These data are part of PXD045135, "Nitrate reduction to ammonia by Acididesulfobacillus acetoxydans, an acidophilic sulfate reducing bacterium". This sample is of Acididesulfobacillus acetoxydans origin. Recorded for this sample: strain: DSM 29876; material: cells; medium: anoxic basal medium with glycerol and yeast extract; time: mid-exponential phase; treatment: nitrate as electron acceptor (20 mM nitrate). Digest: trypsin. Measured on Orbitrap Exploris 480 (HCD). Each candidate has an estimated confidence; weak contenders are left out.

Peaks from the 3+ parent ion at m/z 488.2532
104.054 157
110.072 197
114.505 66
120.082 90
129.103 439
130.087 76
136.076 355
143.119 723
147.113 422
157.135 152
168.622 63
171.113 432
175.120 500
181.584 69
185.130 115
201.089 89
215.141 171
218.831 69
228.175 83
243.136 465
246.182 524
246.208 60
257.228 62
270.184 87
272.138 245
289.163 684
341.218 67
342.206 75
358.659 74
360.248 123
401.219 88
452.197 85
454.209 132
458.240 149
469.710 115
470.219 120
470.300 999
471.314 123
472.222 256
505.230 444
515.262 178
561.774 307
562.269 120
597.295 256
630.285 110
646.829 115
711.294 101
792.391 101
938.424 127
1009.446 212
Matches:
  AVVAIAGNHDNPER (very high, 99%)
Modified residues: none
Calculated mass: 1461.7324 Da
Matched intensity: 36%
Bonds covered: 9 of 13
Source protein: Nuclease SbcCD subunit D (sbcD, A0A8S0WEC3)
Precursor neutral mass: 1461.738 Da
Peak assignments:
175.120	y1+
401.219	y3+
515.262	y4+
630.285	y5+
938.424	y8+
469.710	y8++
1009.446	y9+
505.230	y9++
561.774	y10++
597.295	y11++
646.829	y12++
171.113	b2+
270.184	b3+
341.218	b4+
143.119	a2+
110.072	imm(H)